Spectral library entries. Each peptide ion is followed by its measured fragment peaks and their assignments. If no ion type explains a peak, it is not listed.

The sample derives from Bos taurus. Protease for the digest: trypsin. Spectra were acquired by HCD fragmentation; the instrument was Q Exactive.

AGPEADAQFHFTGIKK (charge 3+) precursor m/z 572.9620
(147.113;43) y1
(226.118;8) b3
(275.208;16) y2
(530.275;83) y14+++
(530.610;100) y14+++ 13C
(588.829;20) y10++
(646.339;26) y11++
(681.864;57) y12++
(693.427;13) y6
(737.371;15) y13-H2O++
(737.879;18) y13-NH3++
(746.385;44) y13++
(794.909;12) y14++
(830.494;10) y7
Match confidence: firm

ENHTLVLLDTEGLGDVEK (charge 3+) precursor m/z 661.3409
(147.113;17) y1
(185.165;19) LV-CO internal
(199.071;9) DT-H2O internal
(199.180;16) LL-CO internal
(201.123;31) LD-CO internal
(213.159;12) LV internal
(217.082;12) DT internal
(227.176;9) LL internal
(229.118;26) LD internal
(258.144;12) y2-H2O
(276.156;17) y2
(375.223;11) y3
(482.199;9) b4
(490.250;9) y4
(547.273;49) y5
(577.273;17) b5-H2O
(595.282;21) b5
(676.342;24) b6-H2O
(694.352;54) b6
(717.378;100) y7
(789.428;18) b7-H2O
(807.436;61) b7
(828.411;10) y8-H2O
(846.421;33) y8
(947.466;29) y9
(1044.487;16) y10-H2O
(1062.497;38) y10
(1157.573;9) y11-H2O
Match confidence: firm